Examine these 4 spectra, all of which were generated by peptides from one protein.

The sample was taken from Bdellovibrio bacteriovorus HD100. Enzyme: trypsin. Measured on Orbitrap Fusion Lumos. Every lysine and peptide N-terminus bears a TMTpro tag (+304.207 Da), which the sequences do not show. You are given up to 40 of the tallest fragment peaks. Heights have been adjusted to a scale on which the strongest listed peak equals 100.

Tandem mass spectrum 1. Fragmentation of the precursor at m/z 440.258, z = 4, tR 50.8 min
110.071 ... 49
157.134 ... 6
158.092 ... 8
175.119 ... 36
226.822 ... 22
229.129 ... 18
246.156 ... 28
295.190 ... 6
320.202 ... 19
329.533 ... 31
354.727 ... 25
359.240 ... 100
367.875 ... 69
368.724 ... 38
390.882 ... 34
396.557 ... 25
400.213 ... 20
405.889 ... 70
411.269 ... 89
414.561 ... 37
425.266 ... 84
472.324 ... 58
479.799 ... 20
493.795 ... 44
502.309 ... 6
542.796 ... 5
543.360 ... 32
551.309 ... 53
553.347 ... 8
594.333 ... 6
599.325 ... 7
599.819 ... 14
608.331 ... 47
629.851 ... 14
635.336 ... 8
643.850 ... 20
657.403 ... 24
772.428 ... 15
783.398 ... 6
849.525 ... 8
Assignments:
| m/z | ion |
|---|---|
| 175.119 | y1 |
| 246.156 | y2 |
| 359.240 | y3 |
| 472.324 | y4 |
| 543.360 | y5 |
| 657.403 | y6 |
| 772.428 | y7 |
| 295.190 | b2++ |
| 368.724 | b3++ |
| 849.525 | b4 |
| 425.266 | b4++ |
| 493.795 | b5++ |
| 329.533 | b5+++ |
| 551.309 | b6++ |
| 367.875 | b6+++ |
| 608.331 | b7++ |
| 405.889 | b7+++ |
| 643.850 | b8++ |
| 158.092 | y1-NH3 |
| 229.129 | y2-NH3 |
| 542.796 | b6-NH3++ |
| 599.325 | b7-H2O++ |
| 599.819 | b7-NH3++ |
| 635.336 | b8-NH3++ |
| 110.071 | immonium H |
Top candidate: RQFIHDNALLAR [99%]

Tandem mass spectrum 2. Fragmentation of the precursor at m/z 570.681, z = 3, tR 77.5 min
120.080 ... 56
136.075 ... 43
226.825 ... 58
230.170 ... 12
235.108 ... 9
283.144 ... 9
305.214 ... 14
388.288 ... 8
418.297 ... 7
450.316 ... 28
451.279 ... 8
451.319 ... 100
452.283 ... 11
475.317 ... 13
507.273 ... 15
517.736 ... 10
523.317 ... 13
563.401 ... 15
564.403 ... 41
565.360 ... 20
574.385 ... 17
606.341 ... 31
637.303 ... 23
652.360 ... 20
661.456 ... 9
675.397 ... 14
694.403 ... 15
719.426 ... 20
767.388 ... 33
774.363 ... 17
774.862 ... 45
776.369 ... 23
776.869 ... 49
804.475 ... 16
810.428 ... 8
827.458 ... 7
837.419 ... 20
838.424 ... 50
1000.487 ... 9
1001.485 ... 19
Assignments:
| m/z | ion |
|---|---|
| 451.319 | y1 |
| 694.403 | y3 |
| 475.317 | b2 |
| 574.385 | b3 |
| 804.475 | b5 |
| 305.214 | whole tag |
Top candidate: GIVETLVNEK [95%]

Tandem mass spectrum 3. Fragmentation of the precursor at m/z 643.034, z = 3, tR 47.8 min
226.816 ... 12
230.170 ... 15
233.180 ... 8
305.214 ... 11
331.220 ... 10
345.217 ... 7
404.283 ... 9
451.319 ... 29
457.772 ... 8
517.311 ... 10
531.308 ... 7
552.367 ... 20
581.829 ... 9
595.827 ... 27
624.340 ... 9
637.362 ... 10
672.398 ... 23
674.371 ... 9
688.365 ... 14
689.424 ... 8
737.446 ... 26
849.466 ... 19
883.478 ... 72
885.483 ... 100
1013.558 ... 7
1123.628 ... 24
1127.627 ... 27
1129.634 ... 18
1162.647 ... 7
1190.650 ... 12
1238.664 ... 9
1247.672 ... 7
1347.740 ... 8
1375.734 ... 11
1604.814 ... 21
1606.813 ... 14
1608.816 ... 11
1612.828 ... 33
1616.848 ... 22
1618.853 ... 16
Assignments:
| m/z | ion |
|---|---|
| 451.319 | y1 |
| 552.367 | y2 |
| 737.446 | y4 |
| 1013.558 | y6 |
| 1238.664 | y8 |
| 404.283 | b1 |
| 689.424 | b3 |
| 345.217 | b3++ |
| 457.772 | b5++ |
| 531.308 | b6++ |
| 1190.650 | b7 |
| 595.827 | b7++ |
| 1247.672 | b8 |
| 624.340 | b8++ |
| 1375.734 | b9 |
| 688.365 | b9++ |
| 849.466 | y5-NH3 |
| 672.398 | b3-NH3 |
| 1162.647 | a7 |
| 1347.740 | a9 |
| 637.362 | precursor-NH3+++ |
| 305.214 | whole tag |
Top candidate: VREPQFEGQTK [99%]

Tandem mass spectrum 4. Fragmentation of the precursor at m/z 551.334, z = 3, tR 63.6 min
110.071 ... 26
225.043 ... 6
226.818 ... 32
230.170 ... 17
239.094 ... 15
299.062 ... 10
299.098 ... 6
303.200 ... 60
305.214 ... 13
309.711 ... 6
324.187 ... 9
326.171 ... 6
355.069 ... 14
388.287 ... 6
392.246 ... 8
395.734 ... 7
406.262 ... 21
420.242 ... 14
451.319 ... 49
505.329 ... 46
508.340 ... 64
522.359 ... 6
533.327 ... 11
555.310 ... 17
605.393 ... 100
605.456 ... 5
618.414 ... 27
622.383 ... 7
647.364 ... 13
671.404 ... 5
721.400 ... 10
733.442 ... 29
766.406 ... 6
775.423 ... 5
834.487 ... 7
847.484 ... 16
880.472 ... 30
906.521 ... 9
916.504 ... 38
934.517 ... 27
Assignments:
| m/z | ion |
|---|---|
| 451.319 | y1 |
| 508.340 | y2 |
| 605.393 | y3 |
| 303.200 | y3++ |
| 406.262 | b1 |
| 505.329 | b2 |
| 618.414 | b3 |
| 733.442 | b4 |
| 847.484 | b6 |
| 934.517 | b7 |
| 916.504 | b7-H2O |
| 906.521 | a7 |
| 305.214 | whole tag |
Top candidate: TVLDGGSLPGK [99%]

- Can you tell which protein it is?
  DNA gyrase subunit B (gyrB, Q6MRR8).

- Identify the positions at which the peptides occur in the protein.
  VREPQFEGQTK (331-341), GIVETLVNEK (351-360), TVLDGGSLPGK (400-410), RQFIHDNALLAR (791-802).

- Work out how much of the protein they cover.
  The peptides include 44 of the 806 residues of the protein (5%).